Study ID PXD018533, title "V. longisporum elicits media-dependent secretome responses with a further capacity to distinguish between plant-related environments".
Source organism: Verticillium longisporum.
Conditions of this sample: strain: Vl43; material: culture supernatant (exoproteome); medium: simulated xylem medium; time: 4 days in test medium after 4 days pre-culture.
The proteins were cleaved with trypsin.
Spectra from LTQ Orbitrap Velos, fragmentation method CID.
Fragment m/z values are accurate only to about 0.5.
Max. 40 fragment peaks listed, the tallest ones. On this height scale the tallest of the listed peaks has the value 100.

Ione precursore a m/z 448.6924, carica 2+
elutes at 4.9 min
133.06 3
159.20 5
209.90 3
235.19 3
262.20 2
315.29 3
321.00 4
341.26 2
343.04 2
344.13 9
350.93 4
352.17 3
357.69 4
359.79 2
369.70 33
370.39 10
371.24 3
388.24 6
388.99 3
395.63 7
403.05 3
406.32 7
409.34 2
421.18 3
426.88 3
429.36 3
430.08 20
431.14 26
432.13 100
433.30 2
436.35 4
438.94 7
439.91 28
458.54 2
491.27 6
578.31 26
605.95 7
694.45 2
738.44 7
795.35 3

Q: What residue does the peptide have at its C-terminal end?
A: Lysine, i.e. K.

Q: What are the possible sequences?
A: TGC(cam)SSAADK, high, 99%

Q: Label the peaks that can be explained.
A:
262.20 → y2
491.27 → y5
578.31 → y6
738.44 → y7
369.70 → y7^2
795.35 → y8
159.20 → b2
406.32 → b4
315.29 → y3-H2O
388.24 → b4-H2O
439.91 → p-H2O^2

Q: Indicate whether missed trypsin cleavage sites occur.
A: None were missed.